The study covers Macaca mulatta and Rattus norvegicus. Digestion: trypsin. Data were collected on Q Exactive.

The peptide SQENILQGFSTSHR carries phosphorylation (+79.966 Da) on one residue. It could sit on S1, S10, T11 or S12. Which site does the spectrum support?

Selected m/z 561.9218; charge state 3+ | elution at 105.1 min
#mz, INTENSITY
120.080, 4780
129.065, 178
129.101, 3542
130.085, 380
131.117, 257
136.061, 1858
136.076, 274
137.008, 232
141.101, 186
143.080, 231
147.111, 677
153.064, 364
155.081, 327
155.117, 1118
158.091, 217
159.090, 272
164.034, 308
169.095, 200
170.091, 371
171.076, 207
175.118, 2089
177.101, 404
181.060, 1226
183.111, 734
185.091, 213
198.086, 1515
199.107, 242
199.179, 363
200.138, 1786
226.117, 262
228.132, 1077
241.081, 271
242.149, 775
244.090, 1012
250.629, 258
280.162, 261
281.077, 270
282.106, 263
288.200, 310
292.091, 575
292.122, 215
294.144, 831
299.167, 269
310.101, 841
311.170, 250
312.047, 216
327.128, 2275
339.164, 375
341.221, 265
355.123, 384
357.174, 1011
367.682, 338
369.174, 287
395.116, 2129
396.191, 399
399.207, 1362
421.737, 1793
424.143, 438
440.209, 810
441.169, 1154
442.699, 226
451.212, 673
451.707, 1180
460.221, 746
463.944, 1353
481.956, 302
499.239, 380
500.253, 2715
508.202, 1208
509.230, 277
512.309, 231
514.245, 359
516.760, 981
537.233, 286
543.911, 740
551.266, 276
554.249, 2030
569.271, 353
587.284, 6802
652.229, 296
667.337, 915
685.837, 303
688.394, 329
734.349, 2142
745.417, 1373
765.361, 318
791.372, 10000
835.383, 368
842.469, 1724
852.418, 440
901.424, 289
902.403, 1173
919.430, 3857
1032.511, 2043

S1 is the site: S(ph)QENILQGFSTSHR. Looking at y5 at 587.284, y7 at 791.372 and y8 at 919.430, the match is with S1, not with S10. Putting the modification on S1 matches y5 at 587.284, y7 at 791.372 and y8 at 919.430; putting it on T11 does not. Supporting ion data: y5 at 587.284, y7 at 791.372 and y8 at 919.430. Fit: S1, not S12.

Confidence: confident
Peak labels:
m/z 791.372: y7
m/z 587.284: y5
m/z 120.080: immonium F
m/z 919.430: y8
m/z 500.253: y4
m/z 327.128: b3-H3PO4
m/z 734.349: y6
m/z 175.118: y1
m/z 1032.511: y9
m/z 554.249: b5-H3PO4
m/z 200.138: NI-CO internal
m/z 198.086: b2-H3PO4
m/z 399.207: y3
m/z 451.707: y8-NH3^2+
m/z 902.403: y8-NH3
m/z 441.169: b4-H3PO4
m/z 228.132: NI internal
m/z 244.090: EN internal
m/z 357.174: ENI internal
m/z 516.760: y9^2+
m/z 667.337: b6-H3PO4
m/z 294.144: y5^2+
m/z 242.149: LQ internal
m/z 460.221: y8^2+
m/z 451.212: y8-H2O^2+
m/z 852.418: b8-H3PO4
m/z 396.191: y7^2+
m/z 339.164: ENI-H2O internal
m/z 569.271: y5-H2O
m/z 367.682: y6^2+
m/z 685.837: y12-H2O^2+
m/z 652.229: b5
m/z 901.424: y8-H2O
m/z 299.167: LQG internal
m/z 250.629: y4^2+
m/z 158.091: y1-NH3